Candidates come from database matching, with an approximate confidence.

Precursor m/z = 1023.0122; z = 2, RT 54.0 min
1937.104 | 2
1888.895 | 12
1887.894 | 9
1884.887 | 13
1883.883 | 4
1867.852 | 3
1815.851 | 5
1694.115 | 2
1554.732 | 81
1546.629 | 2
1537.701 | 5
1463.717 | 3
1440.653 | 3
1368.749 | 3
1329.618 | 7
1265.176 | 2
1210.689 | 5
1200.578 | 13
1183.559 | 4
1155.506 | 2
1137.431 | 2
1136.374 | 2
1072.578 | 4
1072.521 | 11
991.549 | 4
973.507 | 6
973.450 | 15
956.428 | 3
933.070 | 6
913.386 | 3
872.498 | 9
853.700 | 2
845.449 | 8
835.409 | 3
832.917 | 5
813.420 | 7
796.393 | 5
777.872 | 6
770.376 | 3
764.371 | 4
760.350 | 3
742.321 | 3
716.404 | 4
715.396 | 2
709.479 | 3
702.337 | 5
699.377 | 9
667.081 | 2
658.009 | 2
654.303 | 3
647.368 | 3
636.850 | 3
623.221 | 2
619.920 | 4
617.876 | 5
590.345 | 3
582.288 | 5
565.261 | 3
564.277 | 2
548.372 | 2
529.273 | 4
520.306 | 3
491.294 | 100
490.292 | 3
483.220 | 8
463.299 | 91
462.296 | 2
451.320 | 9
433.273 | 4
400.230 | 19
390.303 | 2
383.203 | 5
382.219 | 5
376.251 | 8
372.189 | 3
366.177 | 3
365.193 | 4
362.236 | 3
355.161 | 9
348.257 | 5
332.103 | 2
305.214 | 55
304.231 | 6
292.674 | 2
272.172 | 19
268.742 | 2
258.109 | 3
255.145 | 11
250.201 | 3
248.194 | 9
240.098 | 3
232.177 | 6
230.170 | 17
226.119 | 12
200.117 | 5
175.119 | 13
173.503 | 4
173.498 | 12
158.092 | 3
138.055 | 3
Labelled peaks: 491.294 -> b1 | 463.299 -> a1 | 1554.732 -> y13 | 305.214 -> tag ion | 272.172 -> y2 | 400.230 -> y3 | 973.450 -> y8 | 175.119 -> y1 | 1200.578 -> y10 | 226.119 -> int. PQ | 1072.521 -> y9 | 255.145 -> y2-NH3 | 699.377 -> y6 | 355.161 -> int. PQE | 483.220 -> int. PQEQ | 845.449 -> b4 | 1329.618 -> y11 | 813.420 -> y7 | 973.507 -> b5 | 777.872 -> y13++ | 582.288 -> int. PQEQV | 796.393 -> y7-NH3 | 383.203 -> y3-NH3 | 382.219 -> y3-H2O | 1537.701 -> y13-NH3 | 716.404 -> b3 | 1072.578 -> b6 | 1183.559 -> y10-NH3 | 529.273 -> y4 | 240.098 -> int. QE-H2O | 1440.653 -> y12-NH3 | 742.321 -> int. PQEQVC(cam) | 258.109 -> int. QE | 956.428 -> y8-NH3 | 158.092 -> y1-NH3 | 332.103 -> int. C(cam)NG
Shortlist:
- (tmtpro)-WPQEQVC(cam)NGLEQPR (very strong, 99%)
Modified residues: a TMTpro tag on the N-terminus and carbamidomethylation on C7
Chemical formula: C82[13C]7H138N24[15N]2O27S
Monoisotopic mass: 2044.0121 Da
Explained intensity: 67%
Species: Rattus norvegicus
Neutral mass: 2044.010 Da
Residues whose order the peaks leave open: P2-Q3, G9-L10

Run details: Sample source (organism): Rattus norvegicus. The sample: material: whole brain. Enzymatic digestion was performed using trypsin. Recorded with HCD fragmentation (instrument: Orbitrap Fusion).